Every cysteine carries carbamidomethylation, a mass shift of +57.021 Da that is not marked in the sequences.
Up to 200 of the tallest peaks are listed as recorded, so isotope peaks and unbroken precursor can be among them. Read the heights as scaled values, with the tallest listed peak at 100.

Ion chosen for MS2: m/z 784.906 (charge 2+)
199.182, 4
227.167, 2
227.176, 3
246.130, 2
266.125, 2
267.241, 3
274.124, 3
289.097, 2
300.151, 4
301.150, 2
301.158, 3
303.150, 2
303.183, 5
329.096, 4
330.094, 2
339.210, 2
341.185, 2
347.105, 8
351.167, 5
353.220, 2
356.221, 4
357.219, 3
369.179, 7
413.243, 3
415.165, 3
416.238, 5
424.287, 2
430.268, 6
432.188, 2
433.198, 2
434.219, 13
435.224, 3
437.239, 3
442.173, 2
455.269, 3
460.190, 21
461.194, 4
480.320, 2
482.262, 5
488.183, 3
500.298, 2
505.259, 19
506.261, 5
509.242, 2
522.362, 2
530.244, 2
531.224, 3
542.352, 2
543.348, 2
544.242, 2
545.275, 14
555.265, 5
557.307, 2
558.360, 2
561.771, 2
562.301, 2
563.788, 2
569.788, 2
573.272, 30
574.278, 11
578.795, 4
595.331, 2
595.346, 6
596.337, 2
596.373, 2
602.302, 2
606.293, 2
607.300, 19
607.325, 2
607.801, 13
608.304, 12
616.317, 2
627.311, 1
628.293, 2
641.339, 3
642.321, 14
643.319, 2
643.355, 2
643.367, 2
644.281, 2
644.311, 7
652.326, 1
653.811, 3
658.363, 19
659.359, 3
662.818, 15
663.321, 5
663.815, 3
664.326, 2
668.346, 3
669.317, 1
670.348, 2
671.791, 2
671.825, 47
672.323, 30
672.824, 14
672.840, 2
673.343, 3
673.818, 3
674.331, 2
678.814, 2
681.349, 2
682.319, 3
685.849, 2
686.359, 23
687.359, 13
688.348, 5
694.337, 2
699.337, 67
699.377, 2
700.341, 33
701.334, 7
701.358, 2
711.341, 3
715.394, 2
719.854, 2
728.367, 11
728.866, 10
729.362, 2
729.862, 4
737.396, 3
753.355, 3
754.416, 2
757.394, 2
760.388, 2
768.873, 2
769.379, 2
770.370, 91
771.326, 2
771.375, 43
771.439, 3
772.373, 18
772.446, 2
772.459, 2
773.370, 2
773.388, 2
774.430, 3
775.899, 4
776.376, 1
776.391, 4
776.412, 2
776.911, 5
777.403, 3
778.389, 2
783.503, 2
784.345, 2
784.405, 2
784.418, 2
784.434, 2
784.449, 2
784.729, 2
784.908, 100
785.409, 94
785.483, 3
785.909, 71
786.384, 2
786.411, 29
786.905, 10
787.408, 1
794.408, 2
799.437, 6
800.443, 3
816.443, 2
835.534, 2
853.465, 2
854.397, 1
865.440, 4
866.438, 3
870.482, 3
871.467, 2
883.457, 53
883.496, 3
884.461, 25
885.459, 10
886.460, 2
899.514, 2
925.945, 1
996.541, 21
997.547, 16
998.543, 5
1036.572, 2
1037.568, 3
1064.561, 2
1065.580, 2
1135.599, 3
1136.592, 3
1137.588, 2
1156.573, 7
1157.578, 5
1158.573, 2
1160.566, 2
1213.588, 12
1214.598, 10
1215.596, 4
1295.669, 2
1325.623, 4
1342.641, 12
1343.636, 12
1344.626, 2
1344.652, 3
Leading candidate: LIEGCLIAGHAMGAR
How sure: 0.99
Molecular formula: C66H113N21O19S2
Matched intensity: 79%
Cleavages seen: 12 of 14
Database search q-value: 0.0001
Precursor neutral mass: 1567.797 Da
Fragment ions: 199.18 is a2, 227.18 is b2, 246.13 is internal CL-CO, 266.13 is internal AGH, 274.12 is internal CL, 303.18 is y3, 329.10 is internal EGC-H2O, 347.11 is internal EGC, 356.22 is b3, 413.24 is b4, 434.22 is y4, 435.22 is y4 iso1, 460.19 is internal IEGC, 461.19 is internal IEGC iso1, 505.26 is y5, 506.26 is y5 iso1, 545.28 is a5, 555.27 is b5-H2O, 573.27 is b5, 574.28 is b5 iso1, 578.80 is y11 2+, 607.30 is y12 2+, 607.80 is y12 2+ iso1, 608.30 is y12 2+ iso2, 642.32 is y6, 643.32 is y6 iso1, 658.36 is a6, 662.82 is y13-H2O 2+, 663.32 is y13-H2O 2+ iso1, 668.35 is b6-H2O, 671.83 is y13 2+, 672.32 is y13 2+ iso1, 672.82 is y13 2+ iso2, 682.32 is y7-NH3, 686.36 is b6, 687.36 is b6 iso1, 699.34 is y7, 700.34 is y7 iso1, 719.85 is y14-NH3 2+, 728.37 is y14 2+, 728.87 is y14 2+ iso1, 729.36 is y14 2+ iso2, 753.36 is y8-NH3, 770.37 is y8, 771.38 is y8 iso1, 772.37 is y8 iso2, 773.37 is y8 iso3, 775.90 is parent-H2O 2+, 784.91 is parent 2+, 785.41 is parent 2+ iso1, 785.91 is parent 2+ iso2, 786.41 is parent 2+ iso3, 799.44 is b7, 800.44 is b7 iso1, 870.48 is b8, 883.46 is y9, 884.46 is y9 iso1, 885.46 is y9 iso2, 886.46 is y9 iso3, 996.54 is y10, 997.55 is y10 iso1, 998.54 is y10 iso2, 1036.57 is a10, 1064.56 is b10, 1135.60 is b11, 1156.57 is y11, 1157.58 is y11 iso1, 1158.57 is y11 iso2, 1213.59 is y12, 1214.60 is y12 iso1, 1215.60 is y12 iso2, 1325.62 is y13-NH3, 1342.64 is y13, 1343.64 is y13 iso1

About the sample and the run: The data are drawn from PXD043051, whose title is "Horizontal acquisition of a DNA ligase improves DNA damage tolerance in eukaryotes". The origin of the sample is Adineta vaga. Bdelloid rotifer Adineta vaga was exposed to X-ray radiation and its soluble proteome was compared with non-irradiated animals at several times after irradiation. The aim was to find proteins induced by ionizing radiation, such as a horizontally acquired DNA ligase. Experimental condition: material: whole animal soluble protein extract. Proteins were cut into peptides with trypsin. Measured on timsTOF Pro.